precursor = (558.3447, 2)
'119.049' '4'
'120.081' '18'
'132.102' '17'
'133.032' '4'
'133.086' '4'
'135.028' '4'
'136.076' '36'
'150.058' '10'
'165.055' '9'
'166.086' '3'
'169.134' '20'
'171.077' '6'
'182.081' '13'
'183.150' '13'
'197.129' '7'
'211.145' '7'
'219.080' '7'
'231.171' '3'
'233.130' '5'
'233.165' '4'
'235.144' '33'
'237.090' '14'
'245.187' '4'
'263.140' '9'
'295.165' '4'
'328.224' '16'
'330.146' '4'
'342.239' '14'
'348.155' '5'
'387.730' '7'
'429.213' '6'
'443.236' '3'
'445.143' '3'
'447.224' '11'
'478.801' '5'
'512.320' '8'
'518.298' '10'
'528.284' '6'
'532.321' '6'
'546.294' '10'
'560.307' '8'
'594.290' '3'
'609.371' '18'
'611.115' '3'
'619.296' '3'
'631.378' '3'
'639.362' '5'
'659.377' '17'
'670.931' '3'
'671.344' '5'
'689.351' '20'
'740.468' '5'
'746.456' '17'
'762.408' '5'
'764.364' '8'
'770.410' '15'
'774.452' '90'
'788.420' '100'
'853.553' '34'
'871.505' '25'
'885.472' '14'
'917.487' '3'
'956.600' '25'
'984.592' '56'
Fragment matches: 132.102 (y1 +L) | 245.187 (y2 +L) | 342.239 (y3 +P) | 740.468 (y6 +RLE) | 853.553 (y7 +I) | 263.140 (b2 +YV) | 532.321 (b4 +IR) | 774.452 (b6 +LE) | 387.730 (b6++) | 871.505 (b7 +P) | 984.592 (b8 +L) | 235.144 (a2) | 746.456 (a6) | 956.600 (a8) | 512.320 (IRLE internal) | 136.076 (imm. Y)
Putative peptide: YVIRLEPLL
Posterior probability: 0.75
Competing matches: YVLRLEPLL (prob. 0.25)

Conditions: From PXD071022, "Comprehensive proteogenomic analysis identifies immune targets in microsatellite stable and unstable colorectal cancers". Taxon: Homo sapiens. Experimental condition: material: primary tumor tissue (rectum); clinical group: rectum adenocarcinoma; extract: HLA class I peptides (W6/32 immunoprecipitation). The experiment did not involve protease digestion of the sample. The measurements were made on Orbitrap Ascend.